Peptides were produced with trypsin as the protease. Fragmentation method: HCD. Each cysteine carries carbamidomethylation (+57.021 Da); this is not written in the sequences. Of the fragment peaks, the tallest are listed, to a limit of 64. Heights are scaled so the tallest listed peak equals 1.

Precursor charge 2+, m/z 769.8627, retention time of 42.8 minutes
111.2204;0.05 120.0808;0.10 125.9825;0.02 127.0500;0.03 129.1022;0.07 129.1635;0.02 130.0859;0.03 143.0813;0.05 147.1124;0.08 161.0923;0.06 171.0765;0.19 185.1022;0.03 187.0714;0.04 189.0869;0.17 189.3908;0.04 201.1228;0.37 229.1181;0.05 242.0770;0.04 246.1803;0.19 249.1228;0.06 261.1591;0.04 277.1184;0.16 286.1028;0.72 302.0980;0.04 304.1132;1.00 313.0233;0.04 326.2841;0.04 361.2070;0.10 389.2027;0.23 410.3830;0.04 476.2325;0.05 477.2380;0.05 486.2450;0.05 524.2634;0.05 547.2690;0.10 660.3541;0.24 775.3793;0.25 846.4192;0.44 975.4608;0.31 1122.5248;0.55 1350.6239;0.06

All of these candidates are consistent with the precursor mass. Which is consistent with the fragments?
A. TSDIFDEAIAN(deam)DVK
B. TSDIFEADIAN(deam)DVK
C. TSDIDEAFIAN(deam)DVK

Option B, TSDIFEADIAN(deam)DVK. Matches (b and y ions) = 11 for A, 13 for B and 10 for C.

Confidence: near certain
Assignments:
  120.08 imm F
  129.10 y1-H2O
  130.09 y1-NH3
  147.11 y1
  161.09 a2
  171.08 b2-H2O
  187.07 internal AD
  189.09 b2
  201.12 internal DI-CO
  229.12 internal DI
  246.18 y2
  249.12 internal FE-CO
  261.16 internal IF
  277.12 internal FE
  286.10 b3-H2O
  302.10 internal AN(deam)D
  304.11 b3
  361.21 y3
  476.23 y4
  547.27 y5
  660.35 y6
  775.38 y7
  846.42 y8
  975.46 y9
  1122.52 y10
  1350.62 y12